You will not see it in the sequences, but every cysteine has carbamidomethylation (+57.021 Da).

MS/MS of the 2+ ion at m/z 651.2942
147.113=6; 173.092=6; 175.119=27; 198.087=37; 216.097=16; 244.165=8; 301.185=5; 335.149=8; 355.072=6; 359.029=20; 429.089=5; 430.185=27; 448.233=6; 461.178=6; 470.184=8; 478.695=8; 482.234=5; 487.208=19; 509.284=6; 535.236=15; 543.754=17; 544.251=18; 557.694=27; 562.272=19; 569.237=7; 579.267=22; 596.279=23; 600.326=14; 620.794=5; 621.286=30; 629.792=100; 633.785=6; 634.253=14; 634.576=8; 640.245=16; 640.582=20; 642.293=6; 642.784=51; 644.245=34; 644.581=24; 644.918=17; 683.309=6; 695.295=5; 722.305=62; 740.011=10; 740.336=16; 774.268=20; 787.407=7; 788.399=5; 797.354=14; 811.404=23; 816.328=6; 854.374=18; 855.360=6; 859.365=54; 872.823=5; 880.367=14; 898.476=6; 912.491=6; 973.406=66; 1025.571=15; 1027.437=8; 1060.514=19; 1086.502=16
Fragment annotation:
| m/z | ion |
|---|---|
| 175.119 | y1 +R |
| 335.149 | y2 +C |
| 448.233 | y3 +L |
| 562.272 | y4 +N |
| 722.305 | y5 +C |
| 859.365 | y6 +H |
| 430.185 | y6 2+ |
| 973.406 | y7 +N |
| 487.208 | y7 2+ |
| 543.754 | y8 2+ +L |
| 579.267 | y9 2+ +A |
| 216.097 | b2 +[Carbamyl]-TA |
| 478.695 | y7-NH3 2+ |
| 535.236 | y8-NH3 2+ |
| 198.087 | b2-H2O |
| 301.185 | a3 |
| 642.293 | prec-H2O 2+ |
| 642.784 | prec-NH3 2+ |
| 544.251 | y8 2+ 13C |
Potential peptides:
  [Carbamyl]-TALNHCNLCR [secure]
PTMs: carbamylation on the N-terminus
Monoisotopic mass: 1300.5765 Da
Precursor error: -2.0 ppm
Share of listed intensity explained: 43%
Protein match: Dynamin-like GTPase OPA1, mitochondrial (OPA1, O60313)
Residues: 848-857
Organism: Homo sapiens
Precursor neutral mass: 1300.574 Da
Residues whose order the peaks leave open: none

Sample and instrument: This sample is of Homo sapiens origin. The sample: strain: NB4; material: cells; medium: RPMI-1640; method: label-free nanoLC-MS/MS, Q Exactive, Top10 HCD. The sample was digested using trypsin. Fragmentation by HCD.